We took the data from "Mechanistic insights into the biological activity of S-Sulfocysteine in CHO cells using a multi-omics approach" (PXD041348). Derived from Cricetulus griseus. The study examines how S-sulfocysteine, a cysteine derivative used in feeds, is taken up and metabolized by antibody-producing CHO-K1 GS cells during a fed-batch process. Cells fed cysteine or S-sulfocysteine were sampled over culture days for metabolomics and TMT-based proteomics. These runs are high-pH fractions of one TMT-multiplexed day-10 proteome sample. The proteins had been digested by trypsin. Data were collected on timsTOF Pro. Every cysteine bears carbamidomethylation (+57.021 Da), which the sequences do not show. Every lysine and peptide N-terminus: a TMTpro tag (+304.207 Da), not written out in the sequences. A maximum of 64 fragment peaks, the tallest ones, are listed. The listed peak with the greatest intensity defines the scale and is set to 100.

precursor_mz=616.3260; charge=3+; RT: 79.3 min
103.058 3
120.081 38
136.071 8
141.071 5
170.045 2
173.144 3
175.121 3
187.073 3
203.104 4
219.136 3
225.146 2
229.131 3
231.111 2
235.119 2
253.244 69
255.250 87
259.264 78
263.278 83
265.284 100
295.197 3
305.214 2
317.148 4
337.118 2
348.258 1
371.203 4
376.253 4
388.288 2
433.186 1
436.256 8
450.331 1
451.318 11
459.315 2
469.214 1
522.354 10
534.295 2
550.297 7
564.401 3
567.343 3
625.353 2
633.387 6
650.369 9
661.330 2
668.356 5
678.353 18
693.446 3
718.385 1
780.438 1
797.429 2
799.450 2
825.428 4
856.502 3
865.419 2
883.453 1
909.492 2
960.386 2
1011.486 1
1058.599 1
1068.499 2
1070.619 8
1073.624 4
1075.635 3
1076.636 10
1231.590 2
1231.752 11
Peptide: MNQFGEGEQAK
How sure: 95%
Lower-ranked matches: -
Precursor error: +1.2 ppm | Intensity explained: 18% | Observed mass: 1845.956 Da | Residues the ladder does not order: G5-E6, E8-Q9
Ion assignments: 451.32: y1 | 522.35: y2 | 436.26: b1 | 550.30: b2 | 678.35: b3 | 825.43: b4 | 1011.49: b6 | 1068.50: b7 | 633.39: y3-NH3 | 661.33: b3-NH3 | 865.42: b5-NH3 | 650.37: a3 | 797.43: a4 | 120.08: Imm-F | 305.21: intact tag